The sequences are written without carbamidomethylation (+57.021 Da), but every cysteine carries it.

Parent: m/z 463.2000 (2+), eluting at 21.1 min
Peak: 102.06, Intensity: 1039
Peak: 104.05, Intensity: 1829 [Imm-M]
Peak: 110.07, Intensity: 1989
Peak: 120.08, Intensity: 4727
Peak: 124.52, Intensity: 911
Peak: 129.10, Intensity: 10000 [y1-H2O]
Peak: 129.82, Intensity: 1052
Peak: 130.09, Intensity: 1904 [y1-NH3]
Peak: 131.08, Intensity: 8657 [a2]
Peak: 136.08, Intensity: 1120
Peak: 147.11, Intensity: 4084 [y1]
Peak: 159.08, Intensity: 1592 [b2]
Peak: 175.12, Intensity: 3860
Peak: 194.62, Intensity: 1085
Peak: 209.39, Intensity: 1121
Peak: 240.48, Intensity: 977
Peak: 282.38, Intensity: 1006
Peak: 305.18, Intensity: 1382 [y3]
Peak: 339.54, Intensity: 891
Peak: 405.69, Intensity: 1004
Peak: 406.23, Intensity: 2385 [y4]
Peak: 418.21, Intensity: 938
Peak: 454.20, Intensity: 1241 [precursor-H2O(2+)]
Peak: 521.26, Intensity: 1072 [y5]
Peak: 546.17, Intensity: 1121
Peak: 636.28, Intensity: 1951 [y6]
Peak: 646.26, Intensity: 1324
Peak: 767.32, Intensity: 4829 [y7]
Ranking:
1. SAMDDTGTK (99%)
Mods: none
Calculated monoisotopic mass: 924.3859 Da
Matched intensity: 63%
Cleavages seen: 6 of 8
From protein: Tenascin-X (TNXB, P22105)
Stretches of unproven order: S1-A2, G7-T8

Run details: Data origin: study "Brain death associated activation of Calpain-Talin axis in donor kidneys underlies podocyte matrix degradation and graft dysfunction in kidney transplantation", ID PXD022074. Taxonomy: Homo sapiens. Sample details: run type: fraction series; material: kidney cortex biopsy, pooled; fraction: gel slice 03. Digestion: trypsin. MS used: Q Exactive HF.